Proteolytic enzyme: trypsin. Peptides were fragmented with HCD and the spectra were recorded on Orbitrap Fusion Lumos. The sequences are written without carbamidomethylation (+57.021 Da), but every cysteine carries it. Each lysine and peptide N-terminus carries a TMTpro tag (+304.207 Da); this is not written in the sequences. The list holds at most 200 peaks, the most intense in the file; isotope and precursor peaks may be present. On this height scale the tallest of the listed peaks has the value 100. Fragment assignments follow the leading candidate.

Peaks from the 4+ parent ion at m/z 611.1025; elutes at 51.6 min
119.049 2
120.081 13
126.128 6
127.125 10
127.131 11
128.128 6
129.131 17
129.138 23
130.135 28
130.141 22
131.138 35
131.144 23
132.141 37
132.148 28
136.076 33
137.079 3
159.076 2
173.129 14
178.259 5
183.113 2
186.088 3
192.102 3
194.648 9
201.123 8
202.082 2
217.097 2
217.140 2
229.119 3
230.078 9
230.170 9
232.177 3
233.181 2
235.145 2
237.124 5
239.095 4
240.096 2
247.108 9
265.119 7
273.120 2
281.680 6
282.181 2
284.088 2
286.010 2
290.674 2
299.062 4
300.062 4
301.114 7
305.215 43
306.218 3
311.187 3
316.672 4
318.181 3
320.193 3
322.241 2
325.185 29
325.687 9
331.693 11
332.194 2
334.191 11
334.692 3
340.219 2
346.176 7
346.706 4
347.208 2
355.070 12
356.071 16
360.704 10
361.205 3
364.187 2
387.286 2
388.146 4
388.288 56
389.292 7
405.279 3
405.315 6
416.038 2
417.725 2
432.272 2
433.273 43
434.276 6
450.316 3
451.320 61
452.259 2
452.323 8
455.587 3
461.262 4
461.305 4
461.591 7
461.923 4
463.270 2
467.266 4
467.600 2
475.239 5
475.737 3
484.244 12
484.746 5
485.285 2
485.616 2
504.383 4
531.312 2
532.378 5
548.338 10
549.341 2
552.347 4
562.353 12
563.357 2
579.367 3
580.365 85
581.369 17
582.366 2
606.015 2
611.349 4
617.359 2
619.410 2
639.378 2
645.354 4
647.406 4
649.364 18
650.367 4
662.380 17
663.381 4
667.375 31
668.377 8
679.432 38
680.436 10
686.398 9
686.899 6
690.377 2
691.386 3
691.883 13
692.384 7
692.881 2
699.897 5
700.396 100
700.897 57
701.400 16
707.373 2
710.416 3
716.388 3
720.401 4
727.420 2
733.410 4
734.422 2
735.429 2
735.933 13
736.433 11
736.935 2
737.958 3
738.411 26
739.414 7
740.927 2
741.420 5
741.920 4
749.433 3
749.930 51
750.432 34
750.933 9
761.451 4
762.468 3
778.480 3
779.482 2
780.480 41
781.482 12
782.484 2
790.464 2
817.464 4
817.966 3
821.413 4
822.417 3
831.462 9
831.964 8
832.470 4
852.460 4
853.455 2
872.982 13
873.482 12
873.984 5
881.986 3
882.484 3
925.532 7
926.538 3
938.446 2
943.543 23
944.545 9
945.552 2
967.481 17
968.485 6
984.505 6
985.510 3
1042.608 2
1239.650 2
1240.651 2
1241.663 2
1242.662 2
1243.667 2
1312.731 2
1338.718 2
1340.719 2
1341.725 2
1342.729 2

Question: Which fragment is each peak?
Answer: imm. F at 120.081, reporter at 126.128, reporter at 127.125, reporter at 127.131, reporter at 128.128, reporter at 129.131, reporter at 129.138, reporter at 130.135, reporter at 130.141, reporter at 131.138, reporter at 131.144, reporter at 132.141, reporter at 132.148, imm. Y at 136.076, imm. Y M+1 at 137.079, internal-SA at 159.076, internal-TV-28 at 173.129, internal-TV-18 at 183.113, internal-AN at 186.088, internal-TV at 201.123, internal-ND-28 at 202.082, internal-VE at 229.119, internal-ND at 230.078, internal-YT-28 at 237.124, internal-YT-18 at 247.108, internal-YT at 265.119, internal-SAN at 273.120, y2-18^2 at 281.680, y2-18^2 M+1 at 282.181, internal-AND at 301.114, tag ion at 305.215, tag ion M+1 at 306.218, y3^2 at 340.219, internal-VYT-18 at 346.176, internal-VYT at 364.187, internal-SAND at 388.146, a1 at 405.279, b1 at 433.273, b1 M+1 at 434.276, y1 at 451.320, y1 M+1 at 452.323, y5-18^2 at 463.270, internal-KV-28 at 504.383, internal-KV at 532.378, internal-DK at 548.338, internal-DK M+1 at 549.341, a2 at 552.347, y2-18 at 562.353, y2-18 M+1 at 563.357, y2 at 580.365, y2 M+1 at 581.369, a3 at 639.378, internal-DKV at 647.406, b3-18 at 649.364, b3-18 M+1 at 650.367, internal-NDK at 662.380, internal-NDK M+1 at 663.381, b3 at 667.375, b3 M+1 at 668.377, y3 at 679.432, y3 M+1 at 680.436, b7-18^2 at 691.386, b7-17^2 at 691.883, b7-17^2 M+1 at 692.384, b7-17^2 M+2 at 692.881, b7^2 at 700.396, b7^2 M+1 at 700.897, b7^2 M+2 at 701.400, a4 at 710.416, b4-18 at 720.401, y7^2 at 737.958, b4 at 738.411, b4 M+1 at 739.414, b8-18^2 at 740.927, b8-17^2 at 741.420, b8-17^2 M+1 at 741.920, b8^2 at 749.930, b8^2 M+1 at 750.432, b8^2 M+2 at 750.933, internal-NDKV at 761.451, y4-18 at 762.468, y4 at 780.480, y4 M+1 at 781.482, y4 M+2 at 782.484, b9^2 at 831.462, b9^2 M+1 at 831.964, b9^2 M+2 at 832.470, b5 at 852.460, b10-18^2 at 872.982, b10-18^2 M+1 at 873.482, b10-18^2 M+2 at 873.984, b10^2 at 881.986, b10^2 M+1 at 882.484, y5-18 at 925.532, y5-18 M+1 at 926.538, y5 at 943.543, y5 M+1 at 944.545, y5 M+2 at 945.552, b6 at 967.481, b6 M+1 at 968.485, y6 at 1042.608

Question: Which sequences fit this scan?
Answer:
- QFSANDKVYTVEK (prob. 0.99)